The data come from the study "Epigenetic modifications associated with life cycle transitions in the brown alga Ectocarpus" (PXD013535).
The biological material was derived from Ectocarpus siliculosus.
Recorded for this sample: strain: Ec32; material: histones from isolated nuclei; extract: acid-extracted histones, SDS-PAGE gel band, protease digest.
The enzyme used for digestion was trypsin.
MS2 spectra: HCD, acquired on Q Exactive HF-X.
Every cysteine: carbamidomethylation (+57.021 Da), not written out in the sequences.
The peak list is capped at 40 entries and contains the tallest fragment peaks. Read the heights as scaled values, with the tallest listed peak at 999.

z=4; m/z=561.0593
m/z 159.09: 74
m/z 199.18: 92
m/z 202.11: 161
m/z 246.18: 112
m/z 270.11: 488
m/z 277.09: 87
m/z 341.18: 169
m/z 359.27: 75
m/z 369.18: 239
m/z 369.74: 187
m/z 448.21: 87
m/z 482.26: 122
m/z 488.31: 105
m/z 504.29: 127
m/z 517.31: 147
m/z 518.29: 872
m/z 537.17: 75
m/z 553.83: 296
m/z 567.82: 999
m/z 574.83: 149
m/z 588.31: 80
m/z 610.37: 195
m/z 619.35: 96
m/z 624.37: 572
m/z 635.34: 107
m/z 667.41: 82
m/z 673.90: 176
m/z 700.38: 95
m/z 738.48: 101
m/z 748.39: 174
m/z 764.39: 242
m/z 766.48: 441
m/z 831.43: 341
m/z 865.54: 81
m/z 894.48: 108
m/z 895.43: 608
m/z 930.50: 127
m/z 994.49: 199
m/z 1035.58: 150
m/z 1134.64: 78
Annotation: 246.18 y2+ +VK | 359.27 y3+ +L | 488.31 y4+ +E | 635.34 y5+ +M(+15.99) | 764.39 y6+ +E | 895.43 y7+ +M | 448.21 y7++ | 994.49 y8+ +V | 667.41 b5+ | 766.48 b6+ +V | 1035.58 b9+ +PGD | 518.29 b9++ | 1134.64 b10+ +V | 567.82 b10++ | 624.37 b11++ +L | 673.90 b12++ +V | 831.43 y7-CH4SO+ | 930.50 y8-CH4SO+ | 270.11 internal-PGD | 277.09 internal-EM(+15.99) | 369.18 internal-VPGD | 482.26 internal-PGDVL | 537.17 internal-MEM(+15.99)E | 159.09 W immonium
Leading candidate: WRKPVVPGDVLVMEM(+15.99)ELVK 0.70; or WRKPVVPGDVLVM(+15.99)EMELVK 0.25
These differ only in where the modification sits.
Taxon: Ectocarpus siliculosus